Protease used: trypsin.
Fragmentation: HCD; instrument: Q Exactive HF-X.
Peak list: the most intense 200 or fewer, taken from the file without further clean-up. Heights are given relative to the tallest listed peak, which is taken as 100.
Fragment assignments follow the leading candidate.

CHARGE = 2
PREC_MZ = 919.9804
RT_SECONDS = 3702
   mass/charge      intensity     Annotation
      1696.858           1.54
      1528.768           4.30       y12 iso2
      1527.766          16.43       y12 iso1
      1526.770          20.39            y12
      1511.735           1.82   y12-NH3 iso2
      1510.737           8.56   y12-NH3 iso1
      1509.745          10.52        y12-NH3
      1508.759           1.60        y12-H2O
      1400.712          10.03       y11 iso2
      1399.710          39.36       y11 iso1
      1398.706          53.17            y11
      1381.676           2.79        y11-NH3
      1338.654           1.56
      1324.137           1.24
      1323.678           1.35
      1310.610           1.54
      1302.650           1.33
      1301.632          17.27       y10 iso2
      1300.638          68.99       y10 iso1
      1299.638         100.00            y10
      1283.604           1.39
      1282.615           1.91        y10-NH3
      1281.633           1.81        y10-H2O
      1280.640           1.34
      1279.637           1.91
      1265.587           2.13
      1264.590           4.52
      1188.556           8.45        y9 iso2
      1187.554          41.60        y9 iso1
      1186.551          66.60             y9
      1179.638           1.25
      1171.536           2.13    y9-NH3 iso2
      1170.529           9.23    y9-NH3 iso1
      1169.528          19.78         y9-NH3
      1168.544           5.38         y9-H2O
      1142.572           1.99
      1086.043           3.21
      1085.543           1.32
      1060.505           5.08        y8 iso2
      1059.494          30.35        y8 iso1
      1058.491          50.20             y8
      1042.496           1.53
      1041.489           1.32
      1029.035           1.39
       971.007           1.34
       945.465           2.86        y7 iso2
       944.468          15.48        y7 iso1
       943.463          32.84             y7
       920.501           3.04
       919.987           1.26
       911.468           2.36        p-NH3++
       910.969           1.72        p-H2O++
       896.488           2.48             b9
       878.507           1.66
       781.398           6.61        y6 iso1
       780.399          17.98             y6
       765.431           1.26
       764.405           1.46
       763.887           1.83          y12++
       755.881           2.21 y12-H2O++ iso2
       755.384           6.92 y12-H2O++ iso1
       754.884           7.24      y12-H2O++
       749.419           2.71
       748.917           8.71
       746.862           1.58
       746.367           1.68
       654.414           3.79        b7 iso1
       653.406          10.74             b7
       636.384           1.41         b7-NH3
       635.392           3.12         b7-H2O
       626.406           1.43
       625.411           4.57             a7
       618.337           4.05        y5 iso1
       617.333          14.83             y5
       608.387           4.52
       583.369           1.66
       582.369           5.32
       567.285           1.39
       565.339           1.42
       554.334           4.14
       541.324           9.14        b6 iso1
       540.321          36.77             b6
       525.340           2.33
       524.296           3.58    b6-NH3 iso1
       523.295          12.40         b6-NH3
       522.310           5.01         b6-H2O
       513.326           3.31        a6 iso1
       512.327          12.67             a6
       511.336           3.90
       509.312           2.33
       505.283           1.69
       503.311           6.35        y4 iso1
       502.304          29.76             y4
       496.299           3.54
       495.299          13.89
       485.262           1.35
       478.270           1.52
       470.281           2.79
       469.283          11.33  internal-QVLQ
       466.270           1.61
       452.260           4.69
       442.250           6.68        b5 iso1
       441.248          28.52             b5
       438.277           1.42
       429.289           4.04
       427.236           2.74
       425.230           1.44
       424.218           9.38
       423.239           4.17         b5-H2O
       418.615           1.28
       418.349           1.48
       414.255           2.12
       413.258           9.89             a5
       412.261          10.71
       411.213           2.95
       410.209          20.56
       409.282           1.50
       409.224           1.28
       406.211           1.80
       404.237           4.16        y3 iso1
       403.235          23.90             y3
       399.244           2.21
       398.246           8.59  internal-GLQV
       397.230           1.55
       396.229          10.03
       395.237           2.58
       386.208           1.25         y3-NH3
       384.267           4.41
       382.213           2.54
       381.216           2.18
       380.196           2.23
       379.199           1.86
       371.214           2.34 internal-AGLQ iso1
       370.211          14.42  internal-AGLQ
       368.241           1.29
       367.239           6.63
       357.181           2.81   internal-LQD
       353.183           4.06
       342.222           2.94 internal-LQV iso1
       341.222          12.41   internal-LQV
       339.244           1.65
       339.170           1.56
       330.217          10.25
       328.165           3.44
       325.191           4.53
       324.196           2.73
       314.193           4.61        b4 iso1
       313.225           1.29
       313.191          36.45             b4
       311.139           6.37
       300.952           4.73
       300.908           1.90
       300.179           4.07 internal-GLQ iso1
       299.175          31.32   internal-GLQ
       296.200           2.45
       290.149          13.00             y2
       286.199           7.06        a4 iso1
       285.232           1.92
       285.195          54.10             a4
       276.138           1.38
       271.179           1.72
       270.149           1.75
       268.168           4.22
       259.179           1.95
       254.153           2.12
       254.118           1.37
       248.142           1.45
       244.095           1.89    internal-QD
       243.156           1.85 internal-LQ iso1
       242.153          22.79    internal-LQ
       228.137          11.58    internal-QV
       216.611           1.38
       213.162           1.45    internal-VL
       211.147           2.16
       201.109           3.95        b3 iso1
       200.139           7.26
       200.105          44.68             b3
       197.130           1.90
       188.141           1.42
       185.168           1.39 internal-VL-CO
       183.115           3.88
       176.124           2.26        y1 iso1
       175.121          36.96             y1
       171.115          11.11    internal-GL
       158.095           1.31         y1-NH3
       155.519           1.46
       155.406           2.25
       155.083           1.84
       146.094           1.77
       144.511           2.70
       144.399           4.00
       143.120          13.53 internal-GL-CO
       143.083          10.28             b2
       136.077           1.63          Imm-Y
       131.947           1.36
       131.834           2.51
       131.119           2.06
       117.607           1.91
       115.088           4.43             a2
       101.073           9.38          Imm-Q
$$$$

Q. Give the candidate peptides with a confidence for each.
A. AAGLQVLQDYYDVLDR
Confidence: 99%

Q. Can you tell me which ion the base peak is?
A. The peak at m/z 1299.638 is y10: the last 10 residues (LQDYYDVLDR), charge 1+.

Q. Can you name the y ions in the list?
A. y1, y2, y3, y4, y5, y6, y7, y8, y9, y10, y11 and y12.

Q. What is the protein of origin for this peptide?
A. HAD-IIB family hydrolase (KII88_08985, A0AB35G104, Leuconostoc gelidum), residues 199 to 214.

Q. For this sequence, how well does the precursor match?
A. Using the theoretical m/z of 919.9678, one obtains an error of +13.7 ppm.